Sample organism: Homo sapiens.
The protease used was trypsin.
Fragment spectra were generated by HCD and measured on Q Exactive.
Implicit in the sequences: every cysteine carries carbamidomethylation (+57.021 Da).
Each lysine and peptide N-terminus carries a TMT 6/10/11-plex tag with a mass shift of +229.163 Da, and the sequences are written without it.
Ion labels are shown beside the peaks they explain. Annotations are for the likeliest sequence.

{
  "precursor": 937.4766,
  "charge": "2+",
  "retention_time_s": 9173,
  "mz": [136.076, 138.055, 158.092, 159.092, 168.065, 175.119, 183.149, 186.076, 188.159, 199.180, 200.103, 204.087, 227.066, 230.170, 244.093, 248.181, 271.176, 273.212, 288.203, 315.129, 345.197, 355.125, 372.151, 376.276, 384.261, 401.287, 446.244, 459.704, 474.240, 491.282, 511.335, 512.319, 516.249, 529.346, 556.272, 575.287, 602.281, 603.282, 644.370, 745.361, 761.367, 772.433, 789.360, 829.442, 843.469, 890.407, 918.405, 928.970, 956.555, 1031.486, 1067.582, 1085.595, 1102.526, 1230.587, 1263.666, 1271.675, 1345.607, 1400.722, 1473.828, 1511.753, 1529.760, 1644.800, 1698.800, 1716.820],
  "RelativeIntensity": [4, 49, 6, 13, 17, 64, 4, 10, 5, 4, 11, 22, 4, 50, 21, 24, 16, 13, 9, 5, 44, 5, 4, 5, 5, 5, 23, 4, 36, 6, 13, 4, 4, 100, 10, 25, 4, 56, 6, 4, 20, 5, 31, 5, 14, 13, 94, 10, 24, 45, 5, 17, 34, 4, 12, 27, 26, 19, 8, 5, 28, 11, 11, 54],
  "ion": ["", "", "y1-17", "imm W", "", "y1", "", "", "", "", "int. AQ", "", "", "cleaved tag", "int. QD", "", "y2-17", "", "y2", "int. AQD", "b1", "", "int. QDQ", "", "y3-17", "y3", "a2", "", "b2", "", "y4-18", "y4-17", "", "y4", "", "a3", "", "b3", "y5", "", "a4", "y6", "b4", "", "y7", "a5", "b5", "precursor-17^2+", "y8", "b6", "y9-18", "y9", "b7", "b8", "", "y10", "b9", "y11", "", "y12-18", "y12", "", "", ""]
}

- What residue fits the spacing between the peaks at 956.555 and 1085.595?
  The gap amounts to 129.040; the matching residue is glutamate (E) at residue mass 129.043.

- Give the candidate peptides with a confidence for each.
  1. DEEWELAQDQLIR (99%)

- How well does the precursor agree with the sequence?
  The calculated value is m/z 937.4783, and the resulting error is -1.8 ppm.